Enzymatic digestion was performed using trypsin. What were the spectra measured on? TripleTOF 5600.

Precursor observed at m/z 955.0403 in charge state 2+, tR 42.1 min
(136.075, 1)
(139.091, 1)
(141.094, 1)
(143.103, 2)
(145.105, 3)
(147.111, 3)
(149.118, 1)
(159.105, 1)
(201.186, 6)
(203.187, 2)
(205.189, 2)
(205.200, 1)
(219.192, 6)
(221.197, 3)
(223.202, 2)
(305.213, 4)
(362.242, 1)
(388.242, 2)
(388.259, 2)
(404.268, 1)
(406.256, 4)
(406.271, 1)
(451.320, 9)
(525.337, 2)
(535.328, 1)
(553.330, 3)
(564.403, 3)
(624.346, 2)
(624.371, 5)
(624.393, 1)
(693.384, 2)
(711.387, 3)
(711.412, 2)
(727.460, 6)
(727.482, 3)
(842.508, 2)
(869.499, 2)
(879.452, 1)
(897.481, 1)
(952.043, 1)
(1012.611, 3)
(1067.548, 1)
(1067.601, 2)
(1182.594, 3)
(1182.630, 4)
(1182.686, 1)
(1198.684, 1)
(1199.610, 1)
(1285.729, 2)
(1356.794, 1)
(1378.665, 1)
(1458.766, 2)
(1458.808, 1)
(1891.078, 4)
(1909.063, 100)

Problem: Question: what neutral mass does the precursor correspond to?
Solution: 1908.066 Da, obtained as 2 × (m/z − 1.00728).

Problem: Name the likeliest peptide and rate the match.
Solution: (+304.21)-TFASWGIDYLK(+304.21), probability 99%

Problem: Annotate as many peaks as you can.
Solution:
| m/z | ion |
|---|---|
| 136.075 | imm(Y) |
| 305.213 | cleaved tag |
| 406.256 | b1 |
| 451.320 | y1 |
| 525.337 | a2 |
| 535.328 | b2-H2O |
| 553.330 | b2 |
| 564.403 | y2 |
| 624.371 | b3 |
| 693.384 | b4-H2O |
| 711.387 | b4 |
| 727.460 | y3 |
| 842.508 | y4 |
| 879.452 | b5-H2O |
| 897.481 | b5 |
| 1012.611 | y6 |
| 1067.601 | b7 |
| 1182.594 | b8 |
| 1198.684 | y7 |
| 1285.729 | y8 |
| 1458.766 | b10 |